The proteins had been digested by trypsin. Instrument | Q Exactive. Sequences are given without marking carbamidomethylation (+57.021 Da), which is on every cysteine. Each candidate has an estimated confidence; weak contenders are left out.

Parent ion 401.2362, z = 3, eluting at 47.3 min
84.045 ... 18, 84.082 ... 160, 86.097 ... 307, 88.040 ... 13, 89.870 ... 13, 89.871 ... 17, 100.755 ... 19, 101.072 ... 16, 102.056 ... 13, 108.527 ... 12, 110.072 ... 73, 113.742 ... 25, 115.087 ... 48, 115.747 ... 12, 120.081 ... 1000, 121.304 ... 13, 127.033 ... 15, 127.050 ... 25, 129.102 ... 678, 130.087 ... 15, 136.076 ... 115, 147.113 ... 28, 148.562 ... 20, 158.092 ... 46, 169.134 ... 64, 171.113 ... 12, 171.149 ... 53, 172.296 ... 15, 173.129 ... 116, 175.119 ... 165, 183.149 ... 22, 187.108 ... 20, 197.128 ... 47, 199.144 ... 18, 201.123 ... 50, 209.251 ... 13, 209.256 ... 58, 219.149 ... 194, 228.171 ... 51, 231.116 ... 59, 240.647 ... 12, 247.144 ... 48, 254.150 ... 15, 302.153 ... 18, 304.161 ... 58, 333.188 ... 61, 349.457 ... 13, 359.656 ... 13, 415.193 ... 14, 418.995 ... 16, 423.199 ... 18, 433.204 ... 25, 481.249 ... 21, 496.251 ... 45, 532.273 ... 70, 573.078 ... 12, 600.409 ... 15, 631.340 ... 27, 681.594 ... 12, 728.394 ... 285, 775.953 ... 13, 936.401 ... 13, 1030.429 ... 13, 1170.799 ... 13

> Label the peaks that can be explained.
| m/z | ion |
|---|---|
| 175.119 | y1 +R |
| 304.161 | y2 +E |
| 433.204 | y3 +E |
| 532.273 | y4 +V |
| 631.340 | y5 +V |
| 728.394 | y6 +P |
| 247.144 | b2 +FV |
| 158.092 | y1-NH3 |
| 415.193 | y3-H2O |
| 219.149 | a2 |
| 169.134 | internal PV-CO |
| 171.149 | internal VV-CO |
| 197.128 | internal PV |
| 199.144 | internal VV |
| 228.171 | internal VK |
| 84.045 | imm. E-H2O |
| 84.082 | imm. K-NH3 |
| 102.056 | imm. E |
| 120.081 | imm. F |

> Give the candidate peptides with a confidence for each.
FVVKPVVEER (99%)

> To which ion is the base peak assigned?
The peak at m/z 120.081 belongs to imm. F, i.e. the immonium ion of phenylalanine.

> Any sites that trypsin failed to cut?
No missed sites.

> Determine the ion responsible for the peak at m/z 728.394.
Ion: y6. m/z: 728.394. Corresponds to the last 6 residues (PVVEER), charge 1+.

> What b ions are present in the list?
b2.